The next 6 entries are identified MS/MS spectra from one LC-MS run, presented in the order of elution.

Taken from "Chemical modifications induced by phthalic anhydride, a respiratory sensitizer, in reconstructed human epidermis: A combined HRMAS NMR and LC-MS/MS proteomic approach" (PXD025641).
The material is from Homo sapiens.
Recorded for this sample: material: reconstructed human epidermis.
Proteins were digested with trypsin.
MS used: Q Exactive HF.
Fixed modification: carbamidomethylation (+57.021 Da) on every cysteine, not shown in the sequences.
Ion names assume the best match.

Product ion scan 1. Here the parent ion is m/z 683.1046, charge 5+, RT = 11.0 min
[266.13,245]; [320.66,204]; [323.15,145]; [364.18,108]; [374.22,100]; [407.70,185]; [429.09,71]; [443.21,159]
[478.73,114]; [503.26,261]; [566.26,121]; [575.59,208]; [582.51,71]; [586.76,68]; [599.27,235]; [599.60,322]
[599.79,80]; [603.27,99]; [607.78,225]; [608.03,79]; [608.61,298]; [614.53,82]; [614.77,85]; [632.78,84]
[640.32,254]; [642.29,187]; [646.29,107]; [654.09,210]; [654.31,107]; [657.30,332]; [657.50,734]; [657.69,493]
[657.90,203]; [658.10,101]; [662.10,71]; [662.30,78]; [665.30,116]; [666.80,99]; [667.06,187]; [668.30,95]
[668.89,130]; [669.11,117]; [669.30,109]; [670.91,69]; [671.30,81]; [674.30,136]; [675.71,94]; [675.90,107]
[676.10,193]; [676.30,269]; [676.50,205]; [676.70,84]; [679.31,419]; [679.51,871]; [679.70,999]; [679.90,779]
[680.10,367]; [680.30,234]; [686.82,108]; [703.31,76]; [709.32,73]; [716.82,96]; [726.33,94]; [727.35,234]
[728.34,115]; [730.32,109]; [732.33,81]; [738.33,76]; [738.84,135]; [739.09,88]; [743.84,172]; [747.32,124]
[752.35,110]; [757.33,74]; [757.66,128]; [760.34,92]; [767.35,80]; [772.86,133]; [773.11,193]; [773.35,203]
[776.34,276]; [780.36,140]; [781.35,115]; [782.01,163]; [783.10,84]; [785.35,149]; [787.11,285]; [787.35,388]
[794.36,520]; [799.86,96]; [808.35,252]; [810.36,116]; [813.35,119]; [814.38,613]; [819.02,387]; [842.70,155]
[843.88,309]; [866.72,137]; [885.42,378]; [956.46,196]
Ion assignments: y3 = 374.22 | y4 = 503.26 | y5 = 640.32 | y5 2+ = 320.66 | y6 = 727.35 | y6 2+ = 364.18 | y7 = 814.38 | y7 2+ = 407.70 | y8 = 885.42 | y8 2+ = 443.21 | y9 = 956.46 | y9 2+ = 478.73 | y12 2+ = 599.79 | y14 2+ = 686.82 | y15 2+ = 743.84 | y16 2+ = 808.35 | y17 2+ = 843.88 | y18 3+ = 608.61 | y32 5+ = 657.30 | b3 = 266.13 | b4 = 323.15 | b8 = 747.32 | b12 2+ = 603.27 | b16 2+ = 794.36 | b17 3+ = 575.59 | b18 3+ = 599.27 | b19 3+ = 642.29 | b20 3+ = 680.30 | b22 3+ = 738.33 | b23 3+ = 757.33 | b24 3+ = 776.34 | b25 3+ = 819.02 | b26 3+ = 842.70 | b15-H2O 2+ = 716.82 | b16-H2O 2+ = 785.35 | precursor-H2O 5+ = 679.31 | precursor-NH3 5+ = 679.51 | b18 3+ M+1 = 599.60 | y32 5+ M+1 = 657.50 | y32 5+ M+2 = 657.69 | y32 5+ M+3 = 657.90 | precursor-NH3 5+ M+1 = 679.70 | precursor-NH3 5+ M+2 = 679.90 | precursor-NH3 5+ M+3 = 680.10
Call: AGHGHSAESSRQSGTHHAENSSGGQAASSHEQAR as its M+1 isotope
How sure: secure, 98%
PTMs: none
Monoisotopic mass: 3409.4877 Da
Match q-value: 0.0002
Order taken from the database: A1-G2, H5-E8, S9-Q12, S13-H16, Q32-R34

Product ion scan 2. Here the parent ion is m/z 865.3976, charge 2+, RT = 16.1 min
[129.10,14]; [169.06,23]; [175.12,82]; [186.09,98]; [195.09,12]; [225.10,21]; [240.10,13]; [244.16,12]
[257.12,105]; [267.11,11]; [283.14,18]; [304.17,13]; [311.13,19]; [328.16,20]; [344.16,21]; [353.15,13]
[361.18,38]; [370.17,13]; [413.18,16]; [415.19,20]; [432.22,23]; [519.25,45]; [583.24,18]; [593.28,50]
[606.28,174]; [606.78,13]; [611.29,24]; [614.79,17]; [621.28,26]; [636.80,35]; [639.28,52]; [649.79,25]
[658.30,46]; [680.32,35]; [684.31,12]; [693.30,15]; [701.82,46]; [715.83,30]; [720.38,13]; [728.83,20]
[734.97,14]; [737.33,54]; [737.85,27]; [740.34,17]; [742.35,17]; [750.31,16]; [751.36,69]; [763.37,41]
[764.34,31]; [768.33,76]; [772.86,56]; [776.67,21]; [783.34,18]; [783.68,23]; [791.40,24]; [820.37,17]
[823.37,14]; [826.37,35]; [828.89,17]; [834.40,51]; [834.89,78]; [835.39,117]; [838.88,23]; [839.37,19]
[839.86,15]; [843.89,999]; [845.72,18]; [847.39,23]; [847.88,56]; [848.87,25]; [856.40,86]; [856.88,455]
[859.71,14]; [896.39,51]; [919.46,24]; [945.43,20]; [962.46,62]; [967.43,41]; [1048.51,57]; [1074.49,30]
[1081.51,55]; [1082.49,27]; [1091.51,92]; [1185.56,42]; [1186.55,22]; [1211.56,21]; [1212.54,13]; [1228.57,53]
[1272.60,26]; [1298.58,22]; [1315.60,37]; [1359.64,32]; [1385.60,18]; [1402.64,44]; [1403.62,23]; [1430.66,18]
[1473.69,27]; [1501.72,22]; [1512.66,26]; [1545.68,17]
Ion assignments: y1 = 175.12 | y2 = 304.17 | y3 = 361.18 | y4 = 432.22 | y5 = 519.25 | y6 = 606.28 | y7 = 763.37 | y8 = 834.40 | y9 = 962.46 | y10 = 1091.51 | y11 = 1228.57 | y11 2+ = 614.79 | y12 = 1315.60 | y12 2+ = 658.30 | y13 = 1402.64 | y13 2+ = 701.82 | y14 = 1473.69 | y14 2+ = 737.33 | y15 2+ = 772.86 | b2 = 186.09 | b3 = 257.12 | b4 = 328.16 | b5 = 415.19 | b7 = 639.28 | b8 = 768.33 | b9 = 896.39 | b10 = 967.43 | b12 = 1211.56 | b13 = 1298.58 | b13 2+ = 649.79 | y3-NH3 = 344.16 | y9-NH3 = 945.43 | y10-NH3 = 1074.49 | y13-NH3 = 1385.60 | y13-NH3 2+ = 693.30 | y14-NH3 2+ = 728.83 | y15-NH3 2+ = 764.34 | b2-NH3 = 169.06 | b3-NH3 = 240.10 | b4-NH3 = 311.13 | b7-H2O = 621.28 | b8-H2O = 750.31 | a7 = 611.29 | a8 = 740.34 | precursor-H2O 2+ = 856.40 | precursor-NH3 2+ = 856.88 | int SH = 225.10 | int HE = 267.11
Call: GQAASSHEQAR(cit)SSAGER
How sure: probable, 90%
PTMs: citrullination on R11
Monoisotopic mass: 1728.7776 Da
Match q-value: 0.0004
Order taken from the database: G1-Q2

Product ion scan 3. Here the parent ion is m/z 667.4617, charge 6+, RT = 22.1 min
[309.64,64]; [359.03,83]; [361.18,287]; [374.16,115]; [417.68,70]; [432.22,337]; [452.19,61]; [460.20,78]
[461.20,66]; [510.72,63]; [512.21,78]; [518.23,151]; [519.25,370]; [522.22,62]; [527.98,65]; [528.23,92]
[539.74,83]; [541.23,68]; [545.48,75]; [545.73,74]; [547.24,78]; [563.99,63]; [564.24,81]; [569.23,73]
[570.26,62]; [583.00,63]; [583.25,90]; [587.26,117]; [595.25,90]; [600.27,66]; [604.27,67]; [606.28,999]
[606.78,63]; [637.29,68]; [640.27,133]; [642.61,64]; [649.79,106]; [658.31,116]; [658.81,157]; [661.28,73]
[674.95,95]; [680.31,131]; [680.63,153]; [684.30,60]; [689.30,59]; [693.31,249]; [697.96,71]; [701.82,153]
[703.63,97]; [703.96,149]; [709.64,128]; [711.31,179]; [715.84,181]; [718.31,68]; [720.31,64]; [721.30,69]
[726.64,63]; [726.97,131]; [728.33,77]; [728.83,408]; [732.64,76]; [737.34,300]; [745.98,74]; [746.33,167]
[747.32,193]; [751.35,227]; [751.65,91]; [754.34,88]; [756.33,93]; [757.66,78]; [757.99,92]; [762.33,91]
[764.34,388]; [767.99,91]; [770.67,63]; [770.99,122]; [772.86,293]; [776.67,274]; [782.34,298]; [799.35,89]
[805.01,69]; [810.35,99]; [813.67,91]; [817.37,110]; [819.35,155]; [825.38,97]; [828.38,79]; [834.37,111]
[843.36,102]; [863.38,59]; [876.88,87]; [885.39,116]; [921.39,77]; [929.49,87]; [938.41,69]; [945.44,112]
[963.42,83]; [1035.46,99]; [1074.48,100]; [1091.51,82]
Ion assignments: y3 = 361.18 | y4 = 432.22 | y5 = 519.25 | y6 = 606.28 | y10 = 1091.51 | y12 2+ = 658.31 | y13 2+ = 701.82 | y14 2+ = 737.34 | y15 2+ = 772.86 | b5 = 460.20 | b6 = 547.24 | b7 2+ = 309.64 | b8 = 747.32 | b8 2+ = 374.16 | b9 2+ = 417.68 | b10 = 921.39 | b10 2+ = 461.20 | y9-NH3 = 945.44 | y10-NH3 = 1074.48 | y12-NH3 2+ = 649.79 | y13-NH3 2+ = 693.31 | y14-H2O 2+ = 728.33 | y14-NH3 2+ = 728.83 | y15-NH3 2+ = 764.34 | y16-NH3 2+ = 828.38 | y18-NH3 2+ = 885.39 | b7-H2O = 600.27 | b10-H2O 2+ = 452.19 | y12 2+ M+1 = 658.81
Call: AGHGHSAESSRQSGTHHAENSSGGQAASSHEQ(deam)ARSSAGER as its M+1 isotope
How sure: probable, 90%
PTMs: deamidation on Q32
Monoisotopic mass: 3997.7380 Da
Order taken from the database: A1-H5, R11-Q25, S29-H30, E31-R34, G38-R40

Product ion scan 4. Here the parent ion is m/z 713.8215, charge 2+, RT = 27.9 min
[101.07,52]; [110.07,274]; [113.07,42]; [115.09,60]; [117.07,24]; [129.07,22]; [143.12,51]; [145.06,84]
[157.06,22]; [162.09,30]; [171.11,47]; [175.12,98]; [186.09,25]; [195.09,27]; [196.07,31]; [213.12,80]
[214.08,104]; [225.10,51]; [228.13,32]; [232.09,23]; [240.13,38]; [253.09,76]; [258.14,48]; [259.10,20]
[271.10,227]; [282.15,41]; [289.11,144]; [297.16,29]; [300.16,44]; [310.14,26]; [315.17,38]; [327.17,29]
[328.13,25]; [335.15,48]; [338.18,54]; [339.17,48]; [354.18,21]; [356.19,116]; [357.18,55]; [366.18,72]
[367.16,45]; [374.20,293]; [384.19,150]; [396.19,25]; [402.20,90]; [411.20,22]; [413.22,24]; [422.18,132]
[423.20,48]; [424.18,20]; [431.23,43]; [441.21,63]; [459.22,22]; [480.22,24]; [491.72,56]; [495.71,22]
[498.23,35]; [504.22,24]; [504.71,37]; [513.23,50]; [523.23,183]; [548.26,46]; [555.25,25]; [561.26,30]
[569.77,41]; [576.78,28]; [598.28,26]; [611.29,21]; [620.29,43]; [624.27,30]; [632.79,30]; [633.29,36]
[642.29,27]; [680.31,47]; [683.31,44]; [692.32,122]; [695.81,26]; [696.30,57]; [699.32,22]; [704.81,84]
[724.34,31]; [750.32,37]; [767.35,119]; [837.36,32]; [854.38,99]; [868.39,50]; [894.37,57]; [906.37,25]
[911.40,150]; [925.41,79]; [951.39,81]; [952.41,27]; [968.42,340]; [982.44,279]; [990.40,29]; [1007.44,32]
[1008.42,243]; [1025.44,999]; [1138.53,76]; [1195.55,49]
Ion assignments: y1 = 175.12 | y2 = 335.15 | y3 = 422.18 | y4 = 523.23 | y5 = 680.31 | y6 = 767.35 | y7 = 854.38 | y8 = 911.40 | y9 = 968.42 | y10 = 1025.44 | y10 2+ = 513.23 | y11 = 1138.53 | y11 2+ = 569.77 | y12 = 1195.55 | y12 2+ = 598.28 | b2 = 145.06 | b3 = 232.09 | b4 = 289.11 | b5 = 402.20 | b6 = 459.22 | y6-NH3 = 750.32 | y7-NH3 = 837.36 | y8-NH3 = 894.37 | y9-NH3 = 951.39 | y10-H2O = 1007.44 | y10-NH3 = 1008.42 | y10-H2O 2+ = 504.22 | y10-NH3 2+ = 504.71 | y11-NH3 2+ = 561.26 | y13-H2O 2+ = 632.79 | b3-H2O = 214.08 | b4-H2O = 271.10 | b5-H2O = 384.19 | b6-H2O = 441.21 | b7-H2O = 498.23 | b8-H2O = 555.25 | a2 = 117.07 | a5 = 374.20 | a6 = 431.23 | precursor-H2O 2+ = 704.81 | int GL-CO = 143.12 | int GL = 171.11 | int GLG = 228.13 | int SGL-H2O = 240.13 | int SGL = 258.14 | int GGGS = 259.10 | int SGLG = 315.17 | y13-H2O 2+ M+1 = 633.29
Call: GSSGLGGGSSR(cit)TSCR
How sure: probable, 90%
PTMs: citrullination on R11
Monoisotopic mass: 1425.6267 Da
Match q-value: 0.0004
Order taken from the database: G1-S2

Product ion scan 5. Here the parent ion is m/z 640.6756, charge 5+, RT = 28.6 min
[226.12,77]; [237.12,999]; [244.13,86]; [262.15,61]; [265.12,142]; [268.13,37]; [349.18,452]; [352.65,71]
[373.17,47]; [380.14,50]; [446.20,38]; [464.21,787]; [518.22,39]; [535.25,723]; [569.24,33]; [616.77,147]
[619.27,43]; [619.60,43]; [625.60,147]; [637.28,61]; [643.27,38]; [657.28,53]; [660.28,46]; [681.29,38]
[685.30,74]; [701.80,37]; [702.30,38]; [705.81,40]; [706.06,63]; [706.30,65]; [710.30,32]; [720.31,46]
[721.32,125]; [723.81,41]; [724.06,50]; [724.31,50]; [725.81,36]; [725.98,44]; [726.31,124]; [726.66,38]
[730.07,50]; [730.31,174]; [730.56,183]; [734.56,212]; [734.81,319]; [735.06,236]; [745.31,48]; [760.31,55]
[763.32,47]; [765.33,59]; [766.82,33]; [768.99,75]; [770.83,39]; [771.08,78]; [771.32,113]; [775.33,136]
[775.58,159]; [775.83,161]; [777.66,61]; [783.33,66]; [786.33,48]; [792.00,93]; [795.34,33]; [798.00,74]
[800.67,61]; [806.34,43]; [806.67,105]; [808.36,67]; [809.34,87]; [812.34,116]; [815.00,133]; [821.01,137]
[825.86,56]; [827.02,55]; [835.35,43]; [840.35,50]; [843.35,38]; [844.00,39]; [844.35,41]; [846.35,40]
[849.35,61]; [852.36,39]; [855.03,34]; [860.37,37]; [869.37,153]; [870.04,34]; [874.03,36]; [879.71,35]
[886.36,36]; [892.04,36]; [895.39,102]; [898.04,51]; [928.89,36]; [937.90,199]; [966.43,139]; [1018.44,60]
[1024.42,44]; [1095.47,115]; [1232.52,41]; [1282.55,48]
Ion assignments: y2 = 262.15 | y3 = 349.18 | y4 = 464.21 | y5 = 535.25 | y5 2+ = 268.13 | y6 = 721.32 | y7 = 808.36 | y8 = 895.39 | y9 = 966.43 | y10 = 1095.47 | y11 = 1232.52 | y11 2+ = 616.77 | y12 2+ = 685.30 | y15 2+ = 825.86 | y16 2+ = 869.37 | y17 2+ = 937.90 | y17 3+ = 625.60 | y20 3+ = 725.98 | y22 3+ = 783.33 | y23 3+ = 812.34 | y24 3+ = 855.03 | y25 3+ = 898.04 | b2 = 265.12 | b3 = 380.14 | b5 = 637.28 | b6 = 765.33 | b7 = 852.36 | b9 = 1024.42 | b14 2+ = 775.33 | b19 3+ = 702.30 | b20 3+ = 745.31 | b21 3+ = 768.99 | b22 3+ = 798.00 | b23 3+ = 827.02 | y4-H2O = 446.20 | y5-NH3 = 518.22 | y6-NH3 2+ = 352.65 | y16-H2O 2+ = 860.37 | y17-H2O 2+ = 928.89 | b5-H2O = 619.27 | b7-NH3 = 835.35 | b14-NH3 2+ = 766.82 | a2 = 237.12 | int DK = 244.13 | int DKE = 373.17 | b14 2+ M+1 = 775.83
Call: TYDKEQSGDGSR(cit)HSGSHHHEASSWADSSR
How sure: probable, 85%
PTMs: citrullination on R12
Monoisotopic mass: 3198.3372 Da
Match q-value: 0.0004
Order taken from the database: T1-Y2, G8-D9, G10-R12, G15-H17, S28-R29

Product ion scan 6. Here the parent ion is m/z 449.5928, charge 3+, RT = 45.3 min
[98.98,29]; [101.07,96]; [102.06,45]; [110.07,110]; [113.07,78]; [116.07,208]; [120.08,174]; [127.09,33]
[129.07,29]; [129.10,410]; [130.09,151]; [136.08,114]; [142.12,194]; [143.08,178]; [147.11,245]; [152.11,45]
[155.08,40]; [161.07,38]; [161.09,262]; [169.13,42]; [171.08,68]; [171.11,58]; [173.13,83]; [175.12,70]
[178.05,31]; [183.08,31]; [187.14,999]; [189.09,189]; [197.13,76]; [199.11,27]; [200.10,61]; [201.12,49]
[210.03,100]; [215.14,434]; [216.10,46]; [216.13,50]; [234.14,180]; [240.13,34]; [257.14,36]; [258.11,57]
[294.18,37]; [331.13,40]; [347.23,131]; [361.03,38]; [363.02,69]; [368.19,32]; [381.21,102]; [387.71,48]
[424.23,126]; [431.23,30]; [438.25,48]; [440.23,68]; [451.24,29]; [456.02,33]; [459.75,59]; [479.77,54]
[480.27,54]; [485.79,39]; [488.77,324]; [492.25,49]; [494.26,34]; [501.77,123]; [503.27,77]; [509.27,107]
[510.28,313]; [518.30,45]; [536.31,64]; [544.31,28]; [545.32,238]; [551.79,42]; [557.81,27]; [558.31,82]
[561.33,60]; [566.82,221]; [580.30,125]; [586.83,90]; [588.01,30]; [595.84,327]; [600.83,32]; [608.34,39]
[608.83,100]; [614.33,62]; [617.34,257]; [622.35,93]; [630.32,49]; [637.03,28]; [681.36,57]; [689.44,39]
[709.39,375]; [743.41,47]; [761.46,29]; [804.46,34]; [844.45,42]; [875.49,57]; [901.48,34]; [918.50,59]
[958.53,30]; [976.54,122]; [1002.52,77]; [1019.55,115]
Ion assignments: y1 = 147.11 | y2 = 234.14 | y3 = 347.23 | y5 = 561.33 | y7 = 804.46 | y8 = 918.50 | y8 2+ = 459.75 | y9 = 1019.55 | y9 2+ = 510.28 | y10 2+ = 566.82 | y11 2+ = 617.34 | b2 = 215.14 | b11 2+ = 600.83 | y1-H2O = 129.10 | y1-NH3 = 130.09 | y2-H2O = 216.13 | y5-NH3 = 544.31 | y8-NH3 = 901.48 | y8-NH3 2+ = 451.24 | y9-NH3 = 1002.52 | y9-NH3 2+ = 501.77 | y10-H2O 2+ = 557.81 | y10-NH3 2+ = 558.31 | y11-H2O 2+ = 608.34 | y11-NH3 2+ = 608.83 | b2-H2O = 197.13 | a2 = 187.14 | int TND = 331.13
Call: ITITNDKGR(cit)LSK
How sure: probable, 90%
PTMs: citrullination on R9
Monoisotopic mass: 1345.7565 Da
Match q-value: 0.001
Order taken from the database: D6-K7, G8-R9